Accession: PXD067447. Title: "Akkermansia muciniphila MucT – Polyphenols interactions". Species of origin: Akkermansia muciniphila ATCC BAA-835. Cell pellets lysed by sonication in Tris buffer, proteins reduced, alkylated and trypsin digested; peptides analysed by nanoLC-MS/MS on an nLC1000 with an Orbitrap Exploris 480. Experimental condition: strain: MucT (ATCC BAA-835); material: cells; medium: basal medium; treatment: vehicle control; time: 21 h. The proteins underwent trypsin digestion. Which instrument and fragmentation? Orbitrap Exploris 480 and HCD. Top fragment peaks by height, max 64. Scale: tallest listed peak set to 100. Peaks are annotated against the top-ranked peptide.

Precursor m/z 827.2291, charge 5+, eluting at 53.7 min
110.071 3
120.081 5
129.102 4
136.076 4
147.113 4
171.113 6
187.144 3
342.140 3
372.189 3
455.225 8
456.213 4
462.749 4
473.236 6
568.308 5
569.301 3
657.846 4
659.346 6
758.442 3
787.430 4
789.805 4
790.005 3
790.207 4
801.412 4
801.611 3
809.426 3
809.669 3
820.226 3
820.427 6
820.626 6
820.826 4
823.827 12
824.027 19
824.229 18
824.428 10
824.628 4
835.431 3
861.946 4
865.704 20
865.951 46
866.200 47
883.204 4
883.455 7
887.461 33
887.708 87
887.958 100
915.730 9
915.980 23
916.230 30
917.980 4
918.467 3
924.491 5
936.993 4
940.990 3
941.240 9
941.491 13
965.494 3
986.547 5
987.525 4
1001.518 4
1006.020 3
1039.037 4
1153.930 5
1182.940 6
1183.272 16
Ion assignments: y1 +K 147.113, y7 787.430, y8 +H 924.491, y8++ 462.749, y11++ +NYL 657.846, y30+++ 1153.930, y31+++ +S 1182.940, b2 +LG 171.113, b4 +SN 372.189, b5 +T 473.236, y1-H2O 129.102, y16-H2O++ 940.990, b5-H2O 455.225, b5-NH3 456.213, b6-H2O 568.308, precursor-NH3^5 823.827, imm H 110.071, imm F 120.081, imm Y 136.076, precursor-NH3^5 13C 824.027, precursor-NH3^5 13C2 824.229, precursor-NH3^5 13C3 824.428, y31+++ 13C 1183.272
Leading candidate: LGSNTISPEGETIRTFVGNFIARELDNYLHKNPETAK (90%)
Modifications: none; Molecular formula: C182H287N51O59; Intensity explained: 23%; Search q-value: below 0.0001; From protein: DNA topoisomerase (ATP-hydrolyzing) (Amuc_1194, B2URD4); Protein's organism: Akkermansia muciniphila